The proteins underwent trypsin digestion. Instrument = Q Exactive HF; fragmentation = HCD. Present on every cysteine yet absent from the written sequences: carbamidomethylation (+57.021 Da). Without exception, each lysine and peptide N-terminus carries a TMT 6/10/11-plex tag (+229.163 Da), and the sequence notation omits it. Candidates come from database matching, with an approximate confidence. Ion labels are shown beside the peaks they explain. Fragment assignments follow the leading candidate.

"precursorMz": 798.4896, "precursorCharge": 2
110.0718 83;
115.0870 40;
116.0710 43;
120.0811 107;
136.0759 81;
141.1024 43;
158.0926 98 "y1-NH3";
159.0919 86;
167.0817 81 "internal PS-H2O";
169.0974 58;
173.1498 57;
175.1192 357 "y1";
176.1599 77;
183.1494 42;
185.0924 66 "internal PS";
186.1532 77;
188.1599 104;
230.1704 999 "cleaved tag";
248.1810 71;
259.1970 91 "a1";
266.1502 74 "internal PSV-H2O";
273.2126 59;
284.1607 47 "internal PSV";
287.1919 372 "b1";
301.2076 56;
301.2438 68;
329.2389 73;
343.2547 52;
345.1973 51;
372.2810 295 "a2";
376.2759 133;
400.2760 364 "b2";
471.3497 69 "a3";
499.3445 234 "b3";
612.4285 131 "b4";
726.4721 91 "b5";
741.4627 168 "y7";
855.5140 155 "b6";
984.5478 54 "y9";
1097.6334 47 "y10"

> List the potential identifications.
GIVLNEPSVVAIR
Confidence in the match: 99%

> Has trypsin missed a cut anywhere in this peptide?
Count: 0.

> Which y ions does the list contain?
y1, y7, y9 and y10.

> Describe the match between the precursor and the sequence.
The calculated value is m/z 798.4877, and the resulting error is +2.3 ppm.

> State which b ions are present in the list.
b1, b2, b3, b4, b5 and b6.